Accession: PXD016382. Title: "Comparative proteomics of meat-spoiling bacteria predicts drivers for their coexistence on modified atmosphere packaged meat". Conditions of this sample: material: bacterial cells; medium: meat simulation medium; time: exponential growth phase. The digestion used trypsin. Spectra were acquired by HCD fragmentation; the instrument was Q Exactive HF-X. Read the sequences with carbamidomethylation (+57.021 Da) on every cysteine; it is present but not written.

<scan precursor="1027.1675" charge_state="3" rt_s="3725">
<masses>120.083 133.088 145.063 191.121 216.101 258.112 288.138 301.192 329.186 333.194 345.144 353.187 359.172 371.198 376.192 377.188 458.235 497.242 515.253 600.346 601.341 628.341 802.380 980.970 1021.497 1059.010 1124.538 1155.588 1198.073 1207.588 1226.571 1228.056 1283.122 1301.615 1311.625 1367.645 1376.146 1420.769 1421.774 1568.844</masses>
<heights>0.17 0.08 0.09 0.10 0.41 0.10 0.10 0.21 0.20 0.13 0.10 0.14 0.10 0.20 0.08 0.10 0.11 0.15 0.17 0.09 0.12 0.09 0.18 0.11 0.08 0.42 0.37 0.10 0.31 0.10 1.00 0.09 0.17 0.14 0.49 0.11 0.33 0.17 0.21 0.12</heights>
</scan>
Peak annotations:
333.194	y3 +SAR
802.380	y14^2
980.970	y17^2 +ELD
1059.010	y19^2 +GV
1124.538	y20^2 +M
1198.073	y21^2 +F
1226.571	y22^2 +G
1283.122	y23^2 +L
1311.625	y24^2 +G
1376.146	y25^2 +E
145.063	b2 +SG
216.101	b3 +A
329.186	b4 +I
458.235	b5 +E
515.253	b6 +G
628.341	b7 +L
1021.497	y18-18^2
1367.645	y25-17^2
497.242	b6-18
301.192	a4
600.346	a7
359.172	RDS internal
371.198	GAIE internal
120.083	imm(F)
Possible peptides: {"SGAIEGLGFMGVELDEALNQSNENRDSAR": "90%"}
Intensity explained: 75%
Bonds covered: 12 of 28
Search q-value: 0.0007
From protein: Acetate kinase (ackA, A0A1D2LLN0)
Residues: 340-368
Species: Brochothrix thermosphacta
Residues whose order the peaks leave open: S1-G2, G11-V12, E13-D15, E16-D26, S27-R29